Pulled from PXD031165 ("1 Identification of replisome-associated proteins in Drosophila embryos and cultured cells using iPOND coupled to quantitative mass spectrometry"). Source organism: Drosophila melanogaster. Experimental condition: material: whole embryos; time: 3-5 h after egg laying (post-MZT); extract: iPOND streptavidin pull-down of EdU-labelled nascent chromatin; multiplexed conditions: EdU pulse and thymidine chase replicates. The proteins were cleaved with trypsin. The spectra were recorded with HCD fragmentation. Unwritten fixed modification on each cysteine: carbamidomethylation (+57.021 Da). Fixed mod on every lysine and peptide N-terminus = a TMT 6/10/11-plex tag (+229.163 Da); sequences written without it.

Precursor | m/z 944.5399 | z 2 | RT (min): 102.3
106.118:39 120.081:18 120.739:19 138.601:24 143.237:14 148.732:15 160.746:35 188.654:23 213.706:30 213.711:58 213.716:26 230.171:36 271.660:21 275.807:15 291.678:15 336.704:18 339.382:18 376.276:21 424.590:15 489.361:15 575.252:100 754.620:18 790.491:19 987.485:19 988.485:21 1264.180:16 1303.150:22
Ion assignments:
- whole tag, 230.171
- y1, 376.276
- y2, 489.361
- b3, 575.252
- b7, 987.485
- b7 iso1, 988.485
First choice: DDDILADILGEIK
Match probability: 0.90
Molecular formula: C78[13C]8H144N16[15N]2O28
Error: +2.4 ppm
Matched intensity: 31%
Bonds covered: 4 of 12
Species: Drosophila melanogaster
Precursor neutral mass: 1887.065 Da